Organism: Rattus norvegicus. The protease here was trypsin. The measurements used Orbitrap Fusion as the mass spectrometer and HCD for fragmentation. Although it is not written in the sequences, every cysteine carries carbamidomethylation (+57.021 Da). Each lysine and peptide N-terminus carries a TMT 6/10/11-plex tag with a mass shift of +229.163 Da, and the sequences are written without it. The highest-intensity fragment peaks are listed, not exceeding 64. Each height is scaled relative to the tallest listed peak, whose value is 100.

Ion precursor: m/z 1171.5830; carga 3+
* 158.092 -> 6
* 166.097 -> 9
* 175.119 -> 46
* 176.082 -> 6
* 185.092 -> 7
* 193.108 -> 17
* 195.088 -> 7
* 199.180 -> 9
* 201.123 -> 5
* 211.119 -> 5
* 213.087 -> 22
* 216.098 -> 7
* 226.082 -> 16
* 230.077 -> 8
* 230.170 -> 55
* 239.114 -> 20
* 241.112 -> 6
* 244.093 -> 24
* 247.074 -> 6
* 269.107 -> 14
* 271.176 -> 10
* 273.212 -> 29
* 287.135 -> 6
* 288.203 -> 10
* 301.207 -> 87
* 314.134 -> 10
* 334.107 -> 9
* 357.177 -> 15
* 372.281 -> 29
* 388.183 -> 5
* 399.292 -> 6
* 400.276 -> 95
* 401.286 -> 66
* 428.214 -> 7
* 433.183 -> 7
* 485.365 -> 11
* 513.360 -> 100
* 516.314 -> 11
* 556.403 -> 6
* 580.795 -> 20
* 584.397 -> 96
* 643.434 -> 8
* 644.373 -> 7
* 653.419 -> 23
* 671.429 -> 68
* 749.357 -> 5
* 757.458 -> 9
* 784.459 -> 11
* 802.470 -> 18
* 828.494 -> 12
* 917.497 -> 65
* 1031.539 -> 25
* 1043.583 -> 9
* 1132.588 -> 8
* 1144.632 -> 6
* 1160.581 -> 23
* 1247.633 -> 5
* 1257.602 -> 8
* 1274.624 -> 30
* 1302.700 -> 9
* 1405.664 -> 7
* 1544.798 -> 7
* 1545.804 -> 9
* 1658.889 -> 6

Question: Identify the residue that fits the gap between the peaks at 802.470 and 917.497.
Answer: Gap: 115.027 | Match: aspartate (D) | Residue mass: 115.027

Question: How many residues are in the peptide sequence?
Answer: 31 amino acid residues.

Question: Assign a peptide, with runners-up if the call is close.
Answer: AVLASMDNENMHTPDIGGQGTTSQAIQDIIR (confident, 99%)

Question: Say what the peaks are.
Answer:
175.119,y1
288.203,y2
401.286,y3
516.314,y4
644.373,y5
757.458,y6
828.494,y7
1043.583,y9
1144.632,y10
1302.700,y12
1544.798,y15
301.207,b1
400.276,b2
513.360,b3
584.397,b4
671.429,b5
802.470,b6
917.497,b7
1031.539,b8
1160.581,b9
1274.624,b10
1405.664,b11
158.092,y1-NH3
271.176,y2-NH3
653.419,b5-H2O
784.459,b6-H2O
1257.602,b10-NH3
273.212,a1
372.281,a2
485.365,a3
556.403,a4
643.434,a5
1132.588,a9
185.092,internal PD-CO
211.119,internal HT-CO
213.087,internal PD
216.098,internal SQ
226.082,internal NE-H2O
230.077,internal DN
239.114,internal HT
241.112,internal MH-CO
244.093,internal NE
247.074,internal MD
269.107,internal MH
287.135,internal QGT
314.134,internal TPD
334.107,internal SMD
357.177,internal IQD
388.183,internal QGTT
428.214,internal AIQD
230.170,cleaved tag
1545.804,y15 13C

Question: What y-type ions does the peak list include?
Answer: y1, y2, y3, y4, y5, y6, y7, y9, y10, y12 and y15.

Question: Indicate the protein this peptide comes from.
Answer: Isocitrate dehydrogenase [NAD] subunit gamma 1, mitochondrial (Idh3g, P41565), residues 351 to 381.